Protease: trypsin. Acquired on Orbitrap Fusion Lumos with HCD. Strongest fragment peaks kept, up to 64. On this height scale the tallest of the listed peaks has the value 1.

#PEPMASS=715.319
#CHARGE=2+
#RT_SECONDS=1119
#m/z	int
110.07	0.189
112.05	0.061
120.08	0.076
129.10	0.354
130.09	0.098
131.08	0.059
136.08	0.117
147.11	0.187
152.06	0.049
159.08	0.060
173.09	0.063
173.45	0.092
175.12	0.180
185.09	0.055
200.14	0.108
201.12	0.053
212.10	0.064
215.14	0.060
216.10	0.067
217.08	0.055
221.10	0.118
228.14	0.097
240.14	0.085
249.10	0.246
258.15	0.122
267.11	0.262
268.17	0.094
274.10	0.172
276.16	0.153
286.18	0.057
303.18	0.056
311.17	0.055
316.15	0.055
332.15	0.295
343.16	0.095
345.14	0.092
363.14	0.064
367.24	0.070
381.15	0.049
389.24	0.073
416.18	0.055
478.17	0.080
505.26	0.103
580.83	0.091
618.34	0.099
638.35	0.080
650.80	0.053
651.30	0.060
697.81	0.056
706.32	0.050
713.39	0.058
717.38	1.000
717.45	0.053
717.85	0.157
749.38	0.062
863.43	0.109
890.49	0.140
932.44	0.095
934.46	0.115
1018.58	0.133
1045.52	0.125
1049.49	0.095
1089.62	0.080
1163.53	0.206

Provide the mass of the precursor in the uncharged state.
Multiplying (m/z − 1.00728) by 2 gives a neutral mass of 1428.623 Da.

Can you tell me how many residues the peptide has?
A total of 13 residues.

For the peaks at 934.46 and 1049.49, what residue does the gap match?
For a gap of 115.03, the match is aspartate (D), with residue mass 115.03.

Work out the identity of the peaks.
175.12 y_1 +R, 303.18 y_3 +GA, 505.26 y_5 +AM, 618.34 y_6 +L, 749.38 y_7 +M, 863.43 y_8 +N, 934.46 y_9 +A, 1049.49 y_10 +D, 1163.53 y_11 +N, 650.80 y_12 2+ +H, 267.11 b_2 +EH, 381.15 b_3 +N, 249.10 b_2-H2O, 363.14 b_3-H2O, 478.17 b_4-H2O, 706.32 p-H2O 2+, 110.07 Imm-H, 651.30 y_12 2+ isotope

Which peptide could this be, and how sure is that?
EHNDANMLAMGAR
Reliability: firm